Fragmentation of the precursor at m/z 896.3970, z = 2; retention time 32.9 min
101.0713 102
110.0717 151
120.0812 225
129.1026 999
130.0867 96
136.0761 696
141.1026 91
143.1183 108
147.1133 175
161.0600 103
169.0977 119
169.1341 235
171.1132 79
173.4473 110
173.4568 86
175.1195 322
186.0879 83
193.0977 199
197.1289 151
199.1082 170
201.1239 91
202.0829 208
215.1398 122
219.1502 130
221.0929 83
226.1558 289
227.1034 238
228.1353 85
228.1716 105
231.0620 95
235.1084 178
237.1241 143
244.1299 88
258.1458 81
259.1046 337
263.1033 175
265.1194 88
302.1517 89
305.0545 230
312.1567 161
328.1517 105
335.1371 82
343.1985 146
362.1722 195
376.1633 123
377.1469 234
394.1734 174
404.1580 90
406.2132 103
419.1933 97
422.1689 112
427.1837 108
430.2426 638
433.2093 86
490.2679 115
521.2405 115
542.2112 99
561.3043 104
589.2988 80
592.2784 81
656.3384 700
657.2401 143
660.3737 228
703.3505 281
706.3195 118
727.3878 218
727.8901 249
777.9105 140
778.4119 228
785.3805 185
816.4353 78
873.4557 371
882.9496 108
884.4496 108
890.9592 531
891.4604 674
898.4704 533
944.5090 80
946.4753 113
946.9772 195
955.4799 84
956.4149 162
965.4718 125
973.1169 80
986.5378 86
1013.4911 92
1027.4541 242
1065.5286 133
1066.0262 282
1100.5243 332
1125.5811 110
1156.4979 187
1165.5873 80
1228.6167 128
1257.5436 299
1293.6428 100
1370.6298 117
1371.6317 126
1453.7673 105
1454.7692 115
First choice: SNGYLTEASYNADMQK - 99%
Calculated mass: 1790.7781 Da; Mass error: +0.7 ppm; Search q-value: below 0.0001; Precursor neutral mass: 1790.779 Da; Stretches of unproven order: S1-N2, S9-Y10, M14-Q15
Peak identities:
ion	m/z
imm Q	101.0713
y1-H2O	129.1026
y1-NH3	130.0867
imm Y	136.0761
y1	147.1133
b2	202.0829
y2-NH3	258.1458
b3	259.1046
a4	394.1734
b4-H2O	404.1580
y3	406.2132
b4	422.1689
y4	521.2405
y5	592.2784
y6	706.3195
y8	956.4149
y9	1027.4541
y10	1156.4979
y11	1257.5436
y12	1370.6298
y12 13C	1371.6317

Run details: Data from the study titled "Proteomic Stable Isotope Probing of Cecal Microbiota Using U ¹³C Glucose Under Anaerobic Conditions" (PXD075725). Proteomic stable isotope probing was used to identify active members of mouse cecal microbiota that assimilate carbon from glucose. Cecal microbiota were incubated anaerobically in deoxygenated M9 medium with 100% U-13C glucose, and proteins were analysed by metaproteomics to measure 13C incorporation. Conditions of this sample: organism: mouse cecal microbiota; treatment: 100% U-13C glucose labelling; medium: deoxygenated M9 medium with 0.3 g/L sodium thioglycolate; setting: anaerobic incubation. Peptides were generated by digestion with trypsin. How were the spectra acquired? On Orbitrap Fusion Lumos, using HCD.